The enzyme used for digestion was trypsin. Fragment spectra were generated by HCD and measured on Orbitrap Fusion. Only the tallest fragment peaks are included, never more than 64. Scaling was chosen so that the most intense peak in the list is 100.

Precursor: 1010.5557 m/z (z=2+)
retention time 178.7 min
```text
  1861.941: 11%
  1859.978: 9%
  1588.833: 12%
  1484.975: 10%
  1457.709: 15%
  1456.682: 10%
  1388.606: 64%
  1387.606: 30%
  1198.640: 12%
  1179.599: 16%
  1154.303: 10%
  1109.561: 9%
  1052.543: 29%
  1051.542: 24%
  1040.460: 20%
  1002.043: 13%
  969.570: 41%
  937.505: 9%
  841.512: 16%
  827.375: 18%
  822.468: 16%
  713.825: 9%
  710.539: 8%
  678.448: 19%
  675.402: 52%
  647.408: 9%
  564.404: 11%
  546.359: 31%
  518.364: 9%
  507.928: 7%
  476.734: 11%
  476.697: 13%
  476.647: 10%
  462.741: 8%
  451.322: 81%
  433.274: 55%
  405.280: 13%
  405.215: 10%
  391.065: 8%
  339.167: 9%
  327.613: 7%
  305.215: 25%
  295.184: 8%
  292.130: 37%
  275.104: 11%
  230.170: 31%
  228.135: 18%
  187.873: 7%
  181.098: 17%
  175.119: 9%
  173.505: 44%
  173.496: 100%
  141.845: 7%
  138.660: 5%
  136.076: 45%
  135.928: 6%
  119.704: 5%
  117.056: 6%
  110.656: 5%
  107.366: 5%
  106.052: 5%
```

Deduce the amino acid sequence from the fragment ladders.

With m/z 1010.5557 and charge 2+, the precursor has a neutral mass of 2019.097 Da.

y series | from C-terminus | start H2O + H+ (19.018):
y1 451.322: +432.304 = K(+304.21)
y2 564.404: +113.082 = L/I
y3 678.448: +114.044 = N
y4 841.512: +163.064 = Y
y? 969.570: +128.058 = possibly Q, or A + G (order not shown)
y? 1198.640: +229.070 = possibly D + N (order not shown)
Step from the final y ion to the whole peptide (MH+): 821.46 = an unread stretch

We read the b series from the N-terminus, starting from a proton (1.007):
b1 433.274: +432.267 = Q with the terminal +304.21
b2 546.359: +113.085 = L/I
b3 675.402: +129.043 = E
b4 822.468: +147.066 = F
b6 1051.542: +229.074 = possibly D + N (order not shown)
b? 1179.599: +128.057 = possibly Q, or A + G (order not shown)

What the steps support is [TMTpro]-QLEF[gap 229.074][gap 128.057]YNLK[TMTpro]; they leave the rest open. Leu and Ile weigh the same, so both are written L.

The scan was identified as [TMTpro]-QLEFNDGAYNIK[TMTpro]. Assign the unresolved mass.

The gap of 229.074 is ND, calculated 229.070.
The gap of 128.057 is GA, calculated 128.059.
The whole peptide comes to 2019.092 Da, against 2019.097 measured.

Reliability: very high
Annotated peaks: 451.32 -> y(1) +K[TMTpro], 564.40 -> y(2) +I, 678.45 -> y(3) +N, 841.51 -> y(4) +Y, 969.57 -> y(6) +GA, 1198.64 -> y(8) +ND, 433.27 -> b(1) +[TMTpro]-Q, 546.36 -> b(2) +L, 675.40 -> b(3) +E, 822.47 -> b(4) +F, 1051.54 -> b(6) +ND, 1179.60 -> b(8) +GA, 405.28 -> a(1), 518.36 -> a(2), 647.41 -> a(3), 1002.04 -> p-NH3++, 228.14 -> internal-NI, 292.13 -> internal-GAY, 136.08 -> immonium Y, 305.22 -> tag ion, 1052.54 -> b(6) isotope